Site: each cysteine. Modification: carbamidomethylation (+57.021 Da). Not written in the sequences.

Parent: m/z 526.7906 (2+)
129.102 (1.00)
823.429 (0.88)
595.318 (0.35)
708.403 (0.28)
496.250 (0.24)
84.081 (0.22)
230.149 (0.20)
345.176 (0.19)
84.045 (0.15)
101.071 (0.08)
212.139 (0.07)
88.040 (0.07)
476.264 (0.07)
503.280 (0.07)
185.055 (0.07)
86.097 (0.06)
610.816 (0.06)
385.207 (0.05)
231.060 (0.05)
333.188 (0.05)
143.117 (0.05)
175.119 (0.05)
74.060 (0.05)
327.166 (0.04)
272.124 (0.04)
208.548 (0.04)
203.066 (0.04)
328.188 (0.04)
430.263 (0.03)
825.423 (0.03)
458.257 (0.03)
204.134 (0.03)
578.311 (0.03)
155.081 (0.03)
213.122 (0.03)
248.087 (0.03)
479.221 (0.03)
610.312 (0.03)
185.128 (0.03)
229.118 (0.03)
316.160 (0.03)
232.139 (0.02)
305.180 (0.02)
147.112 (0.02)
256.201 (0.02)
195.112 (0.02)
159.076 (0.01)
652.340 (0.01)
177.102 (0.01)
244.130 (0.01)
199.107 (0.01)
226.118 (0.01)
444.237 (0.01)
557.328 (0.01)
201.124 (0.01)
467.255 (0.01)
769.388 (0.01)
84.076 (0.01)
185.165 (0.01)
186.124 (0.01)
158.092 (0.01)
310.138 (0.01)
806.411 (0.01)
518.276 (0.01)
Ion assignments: 823.429 y_7; 595.318 y_5; 708.403 y_6; 496.250 y_4; 84.081 imm. K-NH3; 230.149 b_2; 345.176 b_3; 212.139 b_2-H2O; 88.040 imm. D; 476.264 y_8 2+; 86.097 imm. L/I; 333.188 y_3; 175.119 y_1; 74.060 a_1; 327.166 b_3-H2O; 328.188 internal DIV; 430.263 a_4; 458.257 b_4; 213.122 b_2-NH3; 479.221 y_4-NH3; 229.118 internal DI; 316.160 y_3-NH3; 232.139 y_2; 159.076 internal TG; 244.130 internal KD; 557.328 b_5; 201.124 internal DI-CO; 467.255 y_8-H2O 2+; 158.092 y_1-NH3; 518.276 precursor-NH3 2+
Plausible peptides:
- TKDIVYTGR - firm, 99%
Molecular formula: C46H77N13O15
Calculated monoisotopic mass: 1051.5662 Da
Error: +0.4 ppm
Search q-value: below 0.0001
Source protein: enoyl-CoA hydratase (RAM_08195, A0A9R0NT39)
Protein positions: 155-163
Species: Amycolatopsis mediterranei
Measured neutral mass: 1051.567 Da
Order not shown by the fragments: none

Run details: Material from Amycolatopsis mediterranei S699 was analysed. Conditions of this sample: material: cells. Proteins were subjected to digestion with trypsin. The instrument was Q Exactive.